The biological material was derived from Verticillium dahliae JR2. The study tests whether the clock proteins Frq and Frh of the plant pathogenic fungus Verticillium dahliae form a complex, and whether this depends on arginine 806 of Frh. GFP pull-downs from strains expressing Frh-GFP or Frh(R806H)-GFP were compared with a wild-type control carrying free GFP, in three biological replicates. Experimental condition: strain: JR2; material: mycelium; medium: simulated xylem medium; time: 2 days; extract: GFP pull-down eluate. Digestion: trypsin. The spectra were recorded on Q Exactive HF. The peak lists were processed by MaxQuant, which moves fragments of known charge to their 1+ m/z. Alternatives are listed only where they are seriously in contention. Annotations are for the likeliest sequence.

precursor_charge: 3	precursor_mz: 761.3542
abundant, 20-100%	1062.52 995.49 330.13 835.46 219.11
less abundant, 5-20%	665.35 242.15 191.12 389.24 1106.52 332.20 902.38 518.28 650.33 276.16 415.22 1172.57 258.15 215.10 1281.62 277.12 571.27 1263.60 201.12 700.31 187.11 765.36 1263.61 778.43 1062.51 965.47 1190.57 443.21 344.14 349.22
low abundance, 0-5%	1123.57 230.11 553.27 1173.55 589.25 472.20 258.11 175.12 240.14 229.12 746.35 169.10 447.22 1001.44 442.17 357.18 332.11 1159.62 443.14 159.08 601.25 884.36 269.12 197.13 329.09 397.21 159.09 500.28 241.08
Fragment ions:
m/z 276.16: y2 +EK
m/z 389.24: y3 +I
m/z 518.28: y4 +E
m/z 665.35: y5 +F
m/z 778.43: y6 +L
m/z 835.46: y7 +G
m/z 995.49: y8 +C[+57.0215]
m/z 1281.62: y11 +GTQ
m/z 215.10: b2 +VD
m/z 330.13: b3 +D
m/z 443.21: b4 +L
m/z 571.27: b5 +Q
m/z 700.31: b6 +E
m/z 902.38: b8 +SD
m/z 1001.44: b9 +V
m/z 258.15: y2-H2O
m/z 500.28: y4-H2O
m/z 1106.52: y9-NH3
m/z 1263.60: y11-H2O
m/z 553.27: b5-H2O
m/z 884.36: b8-H2O
m/z 187.11: a2
m/z 415.22: a4
m/z 159.08: int GT
m/z 201.12: int DL-CO
m/z 229.12: int DL
m/z 230.11: int TQ
m/z 242.15: int LQ
m/z 258.11: int QE
m/z 277.12: int FE
m/z 332.11: int ESD
m/z 344.14: int DDL
m/z 357.18: int DLQ
m/z 447.22: int GLFE
Top hit: VDDLQESDVGTQC[+57.0215]GLFEIEK (confidence 0.99)
Elemental formula: C96H152N24O38S
Error: -0.5 ppm
Protein: T-complex protein 1 subunit gamma (BJF96_g6228, A0A2J8FCX8)
Position in protein: 335-354
Protein's organism: Verticillium dahliae